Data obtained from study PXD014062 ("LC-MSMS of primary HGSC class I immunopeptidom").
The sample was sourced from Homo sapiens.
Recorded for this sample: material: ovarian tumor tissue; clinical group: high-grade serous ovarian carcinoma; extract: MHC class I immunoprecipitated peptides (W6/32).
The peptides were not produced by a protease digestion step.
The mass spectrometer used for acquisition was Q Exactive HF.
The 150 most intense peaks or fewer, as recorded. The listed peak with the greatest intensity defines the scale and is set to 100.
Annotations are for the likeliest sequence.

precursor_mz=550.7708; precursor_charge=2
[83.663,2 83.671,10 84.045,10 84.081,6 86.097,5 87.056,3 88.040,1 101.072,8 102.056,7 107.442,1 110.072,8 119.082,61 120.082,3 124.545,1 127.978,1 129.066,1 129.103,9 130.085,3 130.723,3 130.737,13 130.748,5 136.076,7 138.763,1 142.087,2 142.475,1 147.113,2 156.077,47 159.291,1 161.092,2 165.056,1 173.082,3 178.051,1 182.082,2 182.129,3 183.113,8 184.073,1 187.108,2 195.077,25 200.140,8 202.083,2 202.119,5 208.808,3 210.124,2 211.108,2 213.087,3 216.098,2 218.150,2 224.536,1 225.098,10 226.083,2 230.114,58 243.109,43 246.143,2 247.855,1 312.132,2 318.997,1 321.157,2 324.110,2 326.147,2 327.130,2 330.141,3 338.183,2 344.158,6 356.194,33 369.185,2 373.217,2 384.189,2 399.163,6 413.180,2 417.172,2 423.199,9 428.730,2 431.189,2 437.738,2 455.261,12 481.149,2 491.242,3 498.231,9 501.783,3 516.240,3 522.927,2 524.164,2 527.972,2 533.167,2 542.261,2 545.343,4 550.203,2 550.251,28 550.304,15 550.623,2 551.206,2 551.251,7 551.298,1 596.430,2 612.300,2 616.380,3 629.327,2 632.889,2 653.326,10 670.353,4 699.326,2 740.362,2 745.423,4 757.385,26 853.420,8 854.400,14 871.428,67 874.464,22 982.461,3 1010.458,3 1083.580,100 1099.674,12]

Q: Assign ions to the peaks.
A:
156.077,y1+
243.109,y2+
356.194,y3+
455.261,y4+
670.353,y6+
757.385,y7+
871.428,y8+
230.114,b2+
344.158,b3+
431.189,b4+
225.098,y2-H2O+
338.183,y3-H2O+
653.326,y6-NH3+
740.362,y7-NH3+
853.420,y8-H2O+
854.400,y8-NH3+
982.461,y9-NH3+
491.242,y9-H2O++
213.087,b2-NH3+
326.147,b3-H2O+
327.130,b3-NH3+
413.180,b4-H2O+
202.119,a2+
542.261,parent-NH3++
184.073,internal-NS-H2O
187.108,internal-SV
202.083,internal-NS
216.098,internal-SQ
312.132,internal-QNS-H2O
330.141,internal-QNS
417.172,internal-NSQS
84.045,imm(Q-NH3)
86.097,imm(L/I)
87.056,imm(N)
101.072,imm(Q)
110.072,imm(H)

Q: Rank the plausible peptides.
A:
1. TQNSQSVLSH [high]